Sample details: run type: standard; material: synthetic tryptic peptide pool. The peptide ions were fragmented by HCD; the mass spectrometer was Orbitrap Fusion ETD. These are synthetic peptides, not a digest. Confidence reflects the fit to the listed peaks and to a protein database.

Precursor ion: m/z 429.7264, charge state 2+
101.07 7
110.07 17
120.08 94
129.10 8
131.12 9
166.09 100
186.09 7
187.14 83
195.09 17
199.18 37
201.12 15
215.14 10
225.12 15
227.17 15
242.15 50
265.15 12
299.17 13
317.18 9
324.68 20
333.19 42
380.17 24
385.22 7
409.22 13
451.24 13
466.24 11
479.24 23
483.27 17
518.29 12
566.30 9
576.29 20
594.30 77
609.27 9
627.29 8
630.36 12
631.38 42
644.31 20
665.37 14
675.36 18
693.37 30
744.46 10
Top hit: TIGHGQVF
Confidence: 0.99
Runners-up: n/a
PTMs: none | Formula: C39H59N11O11 | Calculated mass: 857.4396 Da | Mass error: -1.5 ppm | Share of listed intensity explained: 61% | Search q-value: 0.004 | Measured neutral mass: 857.438 Da | Order taken from the database: T1-I2, G3-H4
Peak identities: y1 = 166.09, F immonium = 120.08, a2 = 187.14, b6 = 594.30, b7 = 693.37, internal GHGQ = 380.17, y6 = 644.31, b6-H2O = 576.29, b7-H2O = 675.36, internal GH = 195.09, H immonium = 110.07, a7 = 665.37, b4 = 409.22, y2 = 265.15, b5 = 466.24, b2 = 215.14, a6 = 566.30, y6-NH3 = 627.29, Q immonium = 101.07, internal GQ = 186.09